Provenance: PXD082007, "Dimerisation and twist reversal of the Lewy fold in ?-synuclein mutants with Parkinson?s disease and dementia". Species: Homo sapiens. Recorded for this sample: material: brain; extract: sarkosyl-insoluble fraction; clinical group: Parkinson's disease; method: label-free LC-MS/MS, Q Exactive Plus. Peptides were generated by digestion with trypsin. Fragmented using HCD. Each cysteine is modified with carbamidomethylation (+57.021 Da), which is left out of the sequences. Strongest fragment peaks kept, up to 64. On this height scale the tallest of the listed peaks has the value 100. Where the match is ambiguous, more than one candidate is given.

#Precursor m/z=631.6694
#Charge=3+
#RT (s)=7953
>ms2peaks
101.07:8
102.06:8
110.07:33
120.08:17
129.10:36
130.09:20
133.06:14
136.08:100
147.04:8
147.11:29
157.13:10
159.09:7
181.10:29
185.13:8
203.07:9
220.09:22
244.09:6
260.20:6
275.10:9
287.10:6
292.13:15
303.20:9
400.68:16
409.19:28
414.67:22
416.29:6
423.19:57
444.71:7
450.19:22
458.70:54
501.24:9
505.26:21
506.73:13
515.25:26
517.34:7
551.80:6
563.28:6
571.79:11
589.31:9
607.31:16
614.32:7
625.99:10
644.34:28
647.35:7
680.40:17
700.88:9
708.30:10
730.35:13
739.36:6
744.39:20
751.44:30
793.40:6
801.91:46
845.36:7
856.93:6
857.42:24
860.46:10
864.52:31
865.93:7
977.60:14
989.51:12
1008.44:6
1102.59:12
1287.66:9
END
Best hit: NGQTREHALLAYTLGVK with a sodium ion in place of a proton (+21.982 Da); the site is not settled
Certainty: high, 90%
Other contenders: none found
Matched peaks:
* 101.07 = Imm-Q
* 110.07 = Imm-H
* 129.10 = y1-H2O+
* 130.09 = y1-NH3+
* 136.08 = Imm-Y
* 147.11 = y1+
* 157.13 = internal AL-CO
* 185.13 = internal AL
* 303.20 = y3+
* 414.67 = b7-NH3++
* 416.29 = y4+
* 423.19 = b7++
* 450.19 = b8-NH3++
* 458.70 = b8++
* 506.73 = b9-NH3++
* 515.25 = b9++
* 517.34 = y5+
* 571.79 = b10++
* 607.31 = b11++
* 625.99 = p-NH3+++
* 680.40 = y6+
* 708.30 = b6+
* 730.35 = b13-H2O++
* 739.36 = b13++
* 751.44 = y7+
* 845.36 = b7+
* 864.52 = y8+
* 977.60 = y9+